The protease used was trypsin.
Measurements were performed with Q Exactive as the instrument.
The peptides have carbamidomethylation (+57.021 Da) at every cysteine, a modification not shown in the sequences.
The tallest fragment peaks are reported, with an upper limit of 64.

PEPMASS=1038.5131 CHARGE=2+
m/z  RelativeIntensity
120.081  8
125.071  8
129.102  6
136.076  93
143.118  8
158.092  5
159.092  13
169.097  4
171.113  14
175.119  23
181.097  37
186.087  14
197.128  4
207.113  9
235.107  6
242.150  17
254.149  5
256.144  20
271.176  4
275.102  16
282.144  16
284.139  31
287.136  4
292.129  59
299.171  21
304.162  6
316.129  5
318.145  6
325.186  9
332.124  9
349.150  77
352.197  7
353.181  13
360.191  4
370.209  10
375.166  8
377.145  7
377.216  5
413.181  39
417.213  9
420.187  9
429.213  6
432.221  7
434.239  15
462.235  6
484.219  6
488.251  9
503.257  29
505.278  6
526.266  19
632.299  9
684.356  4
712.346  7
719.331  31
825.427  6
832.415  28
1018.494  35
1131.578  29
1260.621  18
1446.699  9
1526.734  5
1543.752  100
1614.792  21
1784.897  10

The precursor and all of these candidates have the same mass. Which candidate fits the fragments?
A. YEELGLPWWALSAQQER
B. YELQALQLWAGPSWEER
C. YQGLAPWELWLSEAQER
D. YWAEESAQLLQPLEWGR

Option C. Matches (b and y ions) = 3 for A, 2 for B, 17 for C and 1 for D.

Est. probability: 99%
Assigned peaks:
mz,ion
175.119,y1
304.162,y2
432.221,y3
503.257,y4
632.299,y5
719.331,y6
832.415,y7
1018.494,y8
1131.578,y9
1260.621,y10
1446.699,y11
1543.752,y12
1614.792,y13
1784.897,y15
292.129,b2
349.150,b3
462.235,b4
158.092,y1-NH3
287.136,y2-NH3
1526.734,y12-NH3
275.102,b2-NH3
332.124,b3-NH3
434.239,a4
143.118,internal GL-CO
169.097,internal AP
171.113,internal GL
186.087,internal QG
242.150,internal GLA
256.144,internal PW-CO
284.139,internal PW
299.171,internal QGL
316.129,internal WE
370.209,internal QGLA
413.181,internal PWE
429.213,internal WEL
484.219,internal APWE
526.266,internal PWEL
712.346,internal PWELW
825.427,internal PWELWL
136.076,Imm-Y
159.092,Imm-W